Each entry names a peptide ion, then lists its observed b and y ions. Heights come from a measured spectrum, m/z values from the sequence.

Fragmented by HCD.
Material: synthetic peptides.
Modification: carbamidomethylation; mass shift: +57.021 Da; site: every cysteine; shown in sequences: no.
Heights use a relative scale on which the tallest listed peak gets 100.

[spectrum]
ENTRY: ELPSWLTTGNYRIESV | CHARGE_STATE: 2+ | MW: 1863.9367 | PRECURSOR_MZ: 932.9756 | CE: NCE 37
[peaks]
	118.086 / 3 "y1+"
	205.118 / 4 "y2+"
	243.134 / 14 "b2+"
	603.346 / 5 "y5+"
	613.298 / 2 "b5+"
	766.409 / 11 "y6+"
	880.452 / 5 "y7+"
	937.474 / 38 "y8+"
	1038.521 / 48 "y9+"
	1139.569 / 100 "y10+"
	1252.653 / 60 "y11+"
	1438.733 / 18 "y12+"
	1525.765 / 17 "y13+"
	1622.817 / 10 "y14+"

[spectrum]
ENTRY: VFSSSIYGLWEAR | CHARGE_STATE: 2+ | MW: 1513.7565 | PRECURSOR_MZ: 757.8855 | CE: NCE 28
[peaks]
	175.119 / 6 "y1+"
	246.156 / 9 "y2+"
	247.144 / 37 "b2+"
	334.176 / 13 "b3+"
	375.199 / 13 "y3+"
	421.208 / 2 "b4+"
	508.240 / 4 "b5+"
	561.278 / 26 "y4+"
	621.324 / 4 "b6+"
	674.362 / 9 "y5+"
	708.351 / 3 "y12++"
	731.383 / 65 "y6+"
	784.388 / 2 "b7+"
	894.447 / 100 "y7+"
	954.493 / 1 "b9+"
	1007.531 / 26 "y8+"
	1094.563 / 24 "y9+"
	1181.595 / 21 "y10+"
	1268.627 / 62 "y11+"
	1269.615 / 30 "b11+"
	1415.695 / 3 "y12+"

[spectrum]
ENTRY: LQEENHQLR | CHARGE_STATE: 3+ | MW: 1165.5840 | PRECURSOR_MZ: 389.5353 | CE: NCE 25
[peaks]
	175.119 / 14 "y1+"
	242.150 / 23 "b2+"
	277.164 / 12 "y4++"
	288.203 / 16 "y2+"
	334.185 / 21 "y5++"
	398.707 / 14 "y6++"
	416.262 / 28 "y3+"
	463.228 / 100 "y7++"
	527.257 / 44 "y8++"
	553.320 / 12 "y4+"
	667.363 / 9 "y5+"
	796.406 / 5 "y6+"

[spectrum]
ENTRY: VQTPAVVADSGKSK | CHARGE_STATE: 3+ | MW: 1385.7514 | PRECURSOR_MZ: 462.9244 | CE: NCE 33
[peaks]
	147.113 / 7 "y1+"
	228.134 / 47 "b2+"
	234.145 / 12 "y2+"
	253.650 / 5 "y5++"
	311.164 / 4 "y6++"
	329.182 / 18 "b3+"
	346.682 / 7 "y7++"
	362.240 / 5 "y3+"
	396.217 / 9 "y8++"
	419.261 / 14 "y4+"
	445.751 / 3 "y9++"
	481.269 / 5 "y10++"
	497.272 / 19 "b5+"
	506.293 / 51 "y5+"
	529.796 / 42 "y11++"
	580.320 / 25 "y12++"
	596.340 / 26 "b6+"
	621.320 / 53 "y6+"
	692.357 / 100 "y7+"
	695.409 / 3 "b7+"
	791.426 / 75 "y8+"
	890.494 / 31 "y9+"
	961.531 / 22 "y10+"
	1058.584 / 16 "y11+"

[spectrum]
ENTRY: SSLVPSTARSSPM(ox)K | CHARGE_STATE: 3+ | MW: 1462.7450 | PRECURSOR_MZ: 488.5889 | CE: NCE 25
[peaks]
	147.113 / 1 "y1+"
	175.071 / 5 "b2+"
	288.155 / 11 "b3+"
	387.224 / 4 "b4+"
	490.745 / 1 "y9++"
	539.271 / 100 "y10++"
	588.806 / 25 "y11++"
	645.348 / 15 "y12++"
	688.864 / 2 "y13++"
	1077.536 / 1 "y10+"

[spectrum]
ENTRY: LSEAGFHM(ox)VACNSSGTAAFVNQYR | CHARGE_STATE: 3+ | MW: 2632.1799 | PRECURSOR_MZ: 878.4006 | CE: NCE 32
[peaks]
	175.119 / 24 "y1+"
	201.123 / 16 "b2+"
	338.182 / 8 "y2+"
	413.714 / 5 "y6++"
	580.284 / 42 "y4+"
	679.352 / 50 "y5+"
	710.803 / 5 "b13++"
	742.352 / 5 "b7+"
	826.421 / 89 "y6+"
	833.353 / 5 "b16++"
	889.387 / 8 "b8+"
	897.458 / 100 "y7+"
	968.495 / 63 "y8+"
	988.456 / 21 "b9+"
	1059.493 / 29 "b10+"
	1069.542 / 26 "y9+"
	1126.564 / 50 "y10+"
	1213.596 / 26 "y11+"
	1219.523 / 8 "b11+"
	1300.628 / 5 "y12+"
	1333.566 / 8 "b12+"
	1414.671 / 8 "y13+"